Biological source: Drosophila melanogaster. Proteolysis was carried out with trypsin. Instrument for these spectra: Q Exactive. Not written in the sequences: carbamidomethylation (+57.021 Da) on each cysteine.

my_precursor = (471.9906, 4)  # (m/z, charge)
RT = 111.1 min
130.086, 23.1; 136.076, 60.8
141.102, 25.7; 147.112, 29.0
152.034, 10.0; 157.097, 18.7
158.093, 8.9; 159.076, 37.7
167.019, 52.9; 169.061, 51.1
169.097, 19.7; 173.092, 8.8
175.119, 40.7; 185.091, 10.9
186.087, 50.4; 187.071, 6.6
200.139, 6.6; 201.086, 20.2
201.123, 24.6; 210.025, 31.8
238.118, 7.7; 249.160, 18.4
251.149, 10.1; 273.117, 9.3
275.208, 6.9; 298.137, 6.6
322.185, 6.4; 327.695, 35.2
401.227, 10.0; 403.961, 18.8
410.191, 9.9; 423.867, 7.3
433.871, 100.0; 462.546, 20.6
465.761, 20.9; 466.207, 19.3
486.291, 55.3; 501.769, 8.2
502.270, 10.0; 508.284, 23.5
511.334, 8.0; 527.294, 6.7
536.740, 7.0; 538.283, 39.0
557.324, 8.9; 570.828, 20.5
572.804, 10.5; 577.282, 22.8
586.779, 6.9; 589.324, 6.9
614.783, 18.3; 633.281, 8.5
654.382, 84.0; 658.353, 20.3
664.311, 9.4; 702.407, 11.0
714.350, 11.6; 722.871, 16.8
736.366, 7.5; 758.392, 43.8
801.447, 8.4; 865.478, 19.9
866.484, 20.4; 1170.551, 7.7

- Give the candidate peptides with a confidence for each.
  GQSPAEAELHYLENAKK
Match probability: 0.99

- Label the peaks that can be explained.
  130.086 y1-NH3, 136.076 imm(Y), 147.112 y1, 158.093 a2, 169.061 b2-NH3, 186.087 b2, 273.117 b3, 275.208 y2, 298.137 internal PAE, 403.961 y14⁴⁺, 501.769 y8²⁺, 502.270 y8²⁺ isotope, 527.294 internal LHYL, 538.283 y14³⁺, 589.324 y5, 658.353 y11²⁺, 702.407 y6, 714.350 y12-NH3²⁺, 722.871 y12²⁺, 758.392 y13²⁺, 865.478 y7, 866.484 y7 isotope